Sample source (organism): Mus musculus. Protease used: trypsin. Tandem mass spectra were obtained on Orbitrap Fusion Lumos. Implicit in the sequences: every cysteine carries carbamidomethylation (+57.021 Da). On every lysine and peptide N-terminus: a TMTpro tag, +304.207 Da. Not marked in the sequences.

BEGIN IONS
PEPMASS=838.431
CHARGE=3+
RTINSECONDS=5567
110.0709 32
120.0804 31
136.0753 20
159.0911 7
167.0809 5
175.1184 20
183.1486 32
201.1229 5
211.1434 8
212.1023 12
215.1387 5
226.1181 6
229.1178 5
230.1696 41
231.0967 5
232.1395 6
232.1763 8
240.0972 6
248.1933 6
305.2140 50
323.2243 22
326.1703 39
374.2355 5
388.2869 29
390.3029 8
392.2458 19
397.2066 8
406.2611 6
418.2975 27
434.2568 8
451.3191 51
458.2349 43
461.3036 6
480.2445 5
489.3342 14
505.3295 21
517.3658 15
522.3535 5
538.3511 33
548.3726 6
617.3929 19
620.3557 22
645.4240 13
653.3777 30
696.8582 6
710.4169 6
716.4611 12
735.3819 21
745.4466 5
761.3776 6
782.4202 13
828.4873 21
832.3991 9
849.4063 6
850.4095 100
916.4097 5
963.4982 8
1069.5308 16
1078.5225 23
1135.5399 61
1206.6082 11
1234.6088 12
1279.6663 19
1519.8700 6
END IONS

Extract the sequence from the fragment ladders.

Precursor neutral mass is 2512.271 Da (m/z 838.431, charge state 3+).

y series, reading in from the C-terminus, initial value water plus a proton (19.018):
y1 451.3191: +432.3013 = K(+304.21)
y2 538.3511: +87.0320 = S
y3 653.3777: +115.0266 = D
y4 782.4202: +129.0425 = E
y? 1069.5308: +287.1106 = maybe T + W; order not shown
y? 1279.6663: +210.1355 = maybe L/I + P; order not shown
From the end of the y ladder to the whole peptide (MH+): 1233.61 = an unresolved gap

b series, read from the N-terminus, beginning at a proton (1.007):
b1 392.2458: +391.2385 = S with the terminal +304.21
b2 505.3295: +113.0837 = L/I
b3 620.3557: +115.0262 = D
b4 735.3819: +115.0262 = D
b5 850.4095: +115.0276 = D
b6 963.4982: +113.0887 = L/I
b7 1078.5225: +115.0243 = D
b8 1135.5399: +57.0174 = G
b9 1234.6088: +99.0689 = V

Result: SLDDDLDGV<210.1355><287.1106>EDSK, incomplete where a mass is shown. Leu and Ile weigh the same, so both are written L.

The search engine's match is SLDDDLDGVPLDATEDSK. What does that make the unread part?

PL weighs 210.137, for the gap of 210.1355.
DAT weighs 287.112, for the gap of 287.1106.
Its calculated mass is 2512.268 Da, and the precursor gives 2512.271.

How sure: high
Ion assignments:
451.32	y1
538.35	y2
653.38	y3
782.42	y4
1069.53	y7
1279.67	y9
392.25	b1
505.33	b2
620.36	b3
735.38	b4
850.41	b5
963.50	b6
1078.52	b7
1135.54	b8
1234.61	b9
832.40	b5-H2O
1206.61	a9
183.15	internal-PL-CO
201.12	internal-LD-CO
211.14	internal-PL
229.12	internal-LD
231.10	internal-TE
326.17	internal-PLD
397.21	internal-PLDA
305.21	cleaved tag